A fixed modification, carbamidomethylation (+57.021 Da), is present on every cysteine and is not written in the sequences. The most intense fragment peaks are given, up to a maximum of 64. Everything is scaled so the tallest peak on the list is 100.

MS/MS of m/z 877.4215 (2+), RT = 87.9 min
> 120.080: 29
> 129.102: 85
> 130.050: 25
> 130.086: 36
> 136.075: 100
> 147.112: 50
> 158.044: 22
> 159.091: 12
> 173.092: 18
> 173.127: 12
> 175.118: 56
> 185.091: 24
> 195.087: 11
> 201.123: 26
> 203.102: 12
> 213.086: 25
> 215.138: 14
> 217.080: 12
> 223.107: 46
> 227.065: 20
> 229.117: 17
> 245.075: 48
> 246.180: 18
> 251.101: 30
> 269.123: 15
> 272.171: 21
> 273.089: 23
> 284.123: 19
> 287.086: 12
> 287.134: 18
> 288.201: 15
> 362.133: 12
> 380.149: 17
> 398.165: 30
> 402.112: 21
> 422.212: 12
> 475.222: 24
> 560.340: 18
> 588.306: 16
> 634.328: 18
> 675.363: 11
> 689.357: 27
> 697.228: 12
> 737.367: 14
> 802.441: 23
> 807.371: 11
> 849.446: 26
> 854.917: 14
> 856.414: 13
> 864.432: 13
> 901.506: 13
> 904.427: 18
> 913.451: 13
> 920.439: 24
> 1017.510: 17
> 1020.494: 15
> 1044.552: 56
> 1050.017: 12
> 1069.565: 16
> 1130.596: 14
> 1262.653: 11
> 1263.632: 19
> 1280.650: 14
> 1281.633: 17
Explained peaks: 129.102 -> y1-H2O | 130.086 -> y1-NH3 | 136.075 -> imm Y | 147.112 -> y1 | 159.091 -> imm W | 173.092 -> a2 | 284.123 -> b3-H2O | 737.367 -> y6 | 1044.552 -> y9
Rank 1: EATYSGTPPISVSWMK
Match confidence: about even, 45%
Neutral mass: 1752.828 Da

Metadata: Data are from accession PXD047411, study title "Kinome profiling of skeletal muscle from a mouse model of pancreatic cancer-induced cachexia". The sample is from Mus musculus. Sample details: strain: C57BL/6J; material: quadriceps muscle; extract: multiplexed kinase inhibitor bead enrichment. The digest was prepared with trypsin. How were the spectra acquired? On Q Exactive HF, using HCD.